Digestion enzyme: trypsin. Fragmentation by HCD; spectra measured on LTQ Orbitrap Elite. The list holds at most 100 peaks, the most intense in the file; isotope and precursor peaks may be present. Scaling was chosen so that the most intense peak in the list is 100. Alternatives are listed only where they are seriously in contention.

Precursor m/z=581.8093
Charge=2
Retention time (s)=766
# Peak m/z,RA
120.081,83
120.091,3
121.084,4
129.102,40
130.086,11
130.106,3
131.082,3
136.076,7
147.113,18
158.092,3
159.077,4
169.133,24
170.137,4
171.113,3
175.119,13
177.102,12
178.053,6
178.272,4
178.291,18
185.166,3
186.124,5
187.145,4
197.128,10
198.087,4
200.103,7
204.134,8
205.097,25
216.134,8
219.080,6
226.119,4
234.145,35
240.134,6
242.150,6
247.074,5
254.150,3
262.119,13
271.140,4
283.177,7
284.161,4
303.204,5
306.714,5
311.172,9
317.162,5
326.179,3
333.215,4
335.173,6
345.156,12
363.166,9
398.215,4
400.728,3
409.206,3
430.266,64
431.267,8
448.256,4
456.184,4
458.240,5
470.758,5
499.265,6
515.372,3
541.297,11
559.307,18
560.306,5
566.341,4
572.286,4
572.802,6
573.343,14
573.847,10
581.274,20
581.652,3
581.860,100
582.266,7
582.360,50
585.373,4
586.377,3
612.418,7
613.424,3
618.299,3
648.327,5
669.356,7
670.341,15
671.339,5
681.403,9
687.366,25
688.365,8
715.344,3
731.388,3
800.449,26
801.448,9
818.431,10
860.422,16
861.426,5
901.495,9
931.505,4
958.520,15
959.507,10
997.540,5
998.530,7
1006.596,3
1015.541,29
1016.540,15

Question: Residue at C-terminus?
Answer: Lysine, written K.

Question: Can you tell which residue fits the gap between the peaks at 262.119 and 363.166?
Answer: gap=101.047; residue=threonine (T); residue mass=101.048

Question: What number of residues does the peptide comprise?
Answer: It contains 11 residues.

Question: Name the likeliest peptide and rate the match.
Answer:
1. FGGTLQEPVSK, 99%

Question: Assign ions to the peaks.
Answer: 120.081 immonium F, 121.084 immonium F iso1, 129.102 y1-H2O, 130.086 y1-NH3, 130.106 y1-H2O iso1, 131.082 int. GT-CO, 147.113 y1, 159.077 int. GT, 169.133 int. PV-CO, 170.137 int. PV-CO iso1, 177.102 a2, 197.128 int. PV, 205.097 b2, 216.134 y2-H2O, 234.145 y2, 242.150 int. LQ, 262.119 b3, 284.161 int. PVS, 333.215 y3, 335.173 a4, 345.156 b4-H2O, 363.166 b4, 400.728 y7^2, 430.266 y4, 431.267 y4 iso1, 458.240 b5-H2O, 470.758 y9-H2O^2, 499.265 y10-H2O^2, 541.297 y5-H2O, 559.307 y5, 560.306 y5 iso1, 572.802 precursor-H2O^2, 669.356 y6-H2O, 670.341 y6-NH3, 671.339 y6-NH3 iso1, 687.366 y6, 688.365 y6 iso1, 715.344 b7-H2O, 800.449 y7, 801.448 y7 iso1, 901.495 y8, 958.520 y9, 1015.541 y10, 1016.540 y10 iso1

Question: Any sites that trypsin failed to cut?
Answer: No, none.

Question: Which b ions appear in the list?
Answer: b2, b3 and b4.

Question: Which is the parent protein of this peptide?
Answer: Beta/gamma crystallin domain-containing protein 3 (Crybg3, Q80W49), residues 288 to 298.